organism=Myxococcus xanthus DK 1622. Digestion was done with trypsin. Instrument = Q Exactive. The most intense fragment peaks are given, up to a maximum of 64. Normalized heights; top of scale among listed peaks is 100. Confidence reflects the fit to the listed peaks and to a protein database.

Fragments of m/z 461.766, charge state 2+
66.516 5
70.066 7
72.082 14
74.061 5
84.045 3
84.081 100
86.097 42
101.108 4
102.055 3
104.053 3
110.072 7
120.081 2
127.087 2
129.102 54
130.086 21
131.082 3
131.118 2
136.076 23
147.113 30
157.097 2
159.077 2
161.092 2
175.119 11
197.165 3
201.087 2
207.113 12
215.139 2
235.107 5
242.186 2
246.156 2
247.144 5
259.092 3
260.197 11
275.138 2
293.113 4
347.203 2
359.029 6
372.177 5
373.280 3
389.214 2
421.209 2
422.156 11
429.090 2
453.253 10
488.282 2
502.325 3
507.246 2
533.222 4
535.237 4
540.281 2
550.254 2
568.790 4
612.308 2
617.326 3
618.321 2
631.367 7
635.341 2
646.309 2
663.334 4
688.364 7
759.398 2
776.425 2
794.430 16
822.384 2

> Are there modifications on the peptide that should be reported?
No modification to report.

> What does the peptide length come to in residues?
Its length is 7 residues.

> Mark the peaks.
| m/z | ion |
|---|---|
| 147.113 | y1+ |
| 260.197 | y2+ |
| 373.280 | y3+ |
| 502.325 | y4+ |
| 631.367 | y5+ |
| 794.430 | y6+ |
| 421.209 | b3+ |
| 550.254 | b4+ |
| 663.334 | b5+ |
| 776.425 | b6+ |
| 129.102 | y1-H2O+ |
| 130.086 | y1-NH3+ |
| 242.186 | y2-H2O+ |
| 275.138 | b2-NH3+ |
| 533.222 | b4-NH3+ |
| 646.309 | b5-NH3+ |
| 759.398 | b6-NH3+ |
| 101.108 | a1+ |
| 635.341 | a5+ |
| 453.253 | precursor-NH3++ |
| 372.177 | int. EEI |
| 422.156 | int. YEE |
| 535.237 | int. YEEI |
| 84.045 | immonium E-H2O |
| 84.081 | immonium K-NH3 |
| 86.097 | immonium L/I |
| 102.055 | immonium E |
| 136.076 | immonium Y |

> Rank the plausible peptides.
#1 KYEEILK (99%)

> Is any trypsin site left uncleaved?
Number missed: 1, directly after K1.